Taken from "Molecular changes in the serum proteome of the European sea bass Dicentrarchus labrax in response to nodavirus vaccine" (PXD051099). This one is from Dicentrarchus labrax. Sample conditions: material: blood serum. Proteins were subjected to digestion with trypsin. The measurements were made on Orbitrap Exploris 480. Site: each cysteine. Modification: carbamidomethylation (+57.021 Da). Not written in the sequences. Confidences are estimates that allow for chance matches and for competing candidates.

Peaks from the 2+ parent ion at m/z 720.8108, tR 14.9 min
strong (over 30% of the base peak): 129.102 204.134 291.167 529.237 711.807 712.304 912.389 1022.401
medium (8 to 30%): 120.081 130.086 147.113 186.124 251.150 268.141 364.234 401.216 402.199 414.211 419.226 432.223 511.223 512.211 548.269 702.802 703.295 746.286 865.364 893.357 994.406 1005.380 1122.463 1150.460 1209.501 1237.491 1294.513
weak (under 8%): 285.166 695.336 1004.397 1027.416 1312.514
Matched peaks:
  147.113 y1
  204.134 y2
  291.167 y3
  419.226 y4
  548.269 y5
  695.336 y6
  912.389 y8
  1027.416 y9
  285.166 b2
  414.211 b3
  529.237 b4
  746.286 b6
  893.357 b7
  1022.401 b8
  1150.460 b9
  1237.491 b10
  1294.513 b11
  129.102 y1-18
  130.086 y1-17
  186.124 y2-18
  401.216 y4-18
  402.199 y4-17
  268.141 b2-17
  511.223 b4-18
  512.211 b4-17
  1004.397 b8-18
  1005.380 b8-17
  865.364 a7
  994.406 a8
  1122.463 a9
  1209.501 a10
  711.807 p-18(2+)
  712.304 p-17(2+)
  120.081 immonium F
Sequences that fit:
  QREN(+0.98)GCFEQSGK [99%]
PTMs: deamidation on N4 | Molecular formula: C57H89N19O23S | Theoretical neutral mass: 1439.6099 Da | Precursor mass error: -2.0 ppm | Bonds covered: 9 of 11 | Stretches of unproven order: Q1-R2, G5-C6